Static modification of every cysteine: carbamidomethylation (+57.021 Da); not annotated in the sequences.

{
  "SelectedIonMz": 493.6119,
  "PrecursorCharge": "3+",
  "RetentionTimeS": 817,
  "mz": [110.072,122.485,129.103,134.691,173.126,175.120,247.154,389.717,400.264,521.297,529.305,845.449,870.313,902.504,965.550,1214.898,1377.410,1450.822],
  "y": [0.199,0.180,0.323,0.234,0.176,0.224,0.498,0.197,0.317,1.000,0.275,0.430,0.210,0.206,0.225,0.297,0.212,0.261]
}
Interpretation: LRNHISGTAEKPR
Assignment confidence: 99%
PTMs: none; Calculated monoisotopic mass: 1477.8114 Da; Intensity explained: 48%; Backbone bonds with an ion: 6 of 12; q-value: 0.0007; Source protein: Large ribosomal subunit protein uL18 (rplR, B0MGV3); Protein positions: 18-30
Peak annotations:
110.07 → imm H
175.12 → y1
389.72 → b7^2
400.26 → y3
521.30 → b4
529.31 → y4
845.45 → y8

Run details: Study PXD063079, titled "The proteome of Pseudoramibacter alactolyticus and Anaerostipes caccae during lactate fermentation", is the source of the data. Species listed for the study: Anaerostipes caccae and Pseudoramibacter alactolyticus. The sample: material: cells; time: mid-exponential phase. Digestion of the proteins employed trypsin. Spectra from Q Exactive, fragmentation method HCD.